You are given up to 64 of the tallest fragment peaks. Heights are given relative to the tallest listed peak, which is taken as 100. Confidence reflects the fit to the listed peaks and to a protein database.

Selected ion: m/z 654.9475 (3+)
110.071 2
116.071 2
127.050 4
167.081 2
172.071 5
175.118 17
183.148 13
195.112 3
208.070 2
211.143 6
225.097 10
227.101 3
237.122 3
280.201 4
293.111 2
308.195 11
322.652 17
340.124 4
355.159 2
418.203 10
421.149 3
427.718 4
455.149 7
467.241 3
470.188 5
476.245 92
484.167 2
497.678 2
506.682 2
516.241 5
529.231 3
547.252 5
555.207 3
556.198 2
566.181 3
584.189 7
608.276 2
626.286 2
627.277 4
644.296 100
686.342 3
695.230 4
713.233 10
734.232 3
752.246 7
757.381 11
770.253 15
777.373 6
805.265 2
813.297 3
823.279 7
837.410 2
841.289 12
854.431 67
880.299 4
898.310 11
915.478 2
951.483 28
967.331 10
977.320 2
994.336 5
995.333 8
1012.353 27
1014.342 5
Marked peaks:
y1	175.118
y3	418.203
y5	644.296
y5++	322.652
y6	757.381
y7	854.431
y7++	427.718
y8	951.483
y8++	476.245
b2	225.097
b3	340.124
b4	455.149
b5	584.189
b6	713.233
b7	770.253
b8	841.289
b8++	421.149
b9	898.310
b10	1012.353
b10++	506.682
b11++	555.207
y4-H2O	529.231
y5-H2O	626.286
y7-NH3	837.410
y8-H2O++	467.241
b5-H2O	566.181
b7-H2O	752.246
b8-H2O	823.279
b9-H2O	880.299
b10-H2O	994.336
b10-NH3	995.333
b10-H2O++	497.678
a5	556.198
a8	813.297
int GN	172.071
int PI-CO	183.148
int PP	195.112
int PI	211.143
int PE	227.101
int PPI	308.195
int PEQ	355.159
int PEQD	470.188
imm H	110.071
Ranked matches:
- SHDDEEGAGNPPIPEQDR [99%]
Monoisotopic mass: 1961.8351 Da; Share of listed intensity explained: 88%; Backbone bonds with an ion: 14 of 17; Source protein: Rho GTPase-activating protein 36 (ARHGAP36, Q6ZRI8); Location: 510-527; Order taken from the database: S1-H2, P14-E15, Q16-D17

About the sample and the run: Sample organism: Homo sapiens. Digestion enzyme: trypsin. The peptide ions were fragmented by HCD.